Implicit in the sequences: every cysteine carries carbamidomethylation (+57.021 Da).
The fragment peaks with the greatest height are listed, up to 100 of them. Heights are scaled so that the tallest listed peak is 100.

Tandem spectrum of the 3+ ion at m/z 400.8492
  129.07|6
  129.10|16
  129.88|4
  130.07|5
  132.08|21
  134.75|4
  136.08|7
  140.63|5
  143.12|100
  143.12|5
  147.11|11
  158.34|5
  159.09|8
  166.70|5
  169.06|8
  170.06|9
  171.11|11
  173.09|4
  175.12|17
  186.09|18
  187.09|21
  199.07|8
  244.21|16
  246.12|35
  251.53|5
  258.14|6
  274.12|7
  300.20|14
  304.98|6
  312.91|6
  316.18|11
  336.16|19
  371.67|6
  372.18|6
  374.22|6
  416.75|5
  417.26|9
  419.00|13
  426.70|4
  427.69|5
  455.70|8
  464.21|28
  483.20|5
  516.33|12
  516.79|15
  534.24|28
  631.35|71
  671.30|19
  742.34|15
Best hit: SWGQAHCQAR (99%)
PTMs: only the fixed ones | Calculated monoisotopic mass: 1199.5254 Da | Intensity explained: 29% | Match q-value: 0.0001 | Order taken from the database: S1-W2, G3-Q4, Q8-A9
Labelled peaks:
imm. W: 159.09
y1: 175.12
a2: 246.12
b2: 274.12
y5 2+: 336.16
y6 2+: 371.67
y3: 374.22
y8-NH3 2+: 455.70
y8 2+: 464.21
y4: 534.24
y5: 671.30
y6: 742.34

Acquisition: The sample was obtained from Entamoeba histolytica HM-1:IMSS. Experimental condition: strain: HM-1:IMSS; material: trophozoites; genotype: HA-EhRacM overexpression; treatment: DSP crosslinking; medium: BIS medium; extract: anti-HA co-immunoprecipitation eluate. The peptides come from proteins digested with trypsin. The spectra were recorded on Orbitrap Fusion Lumos.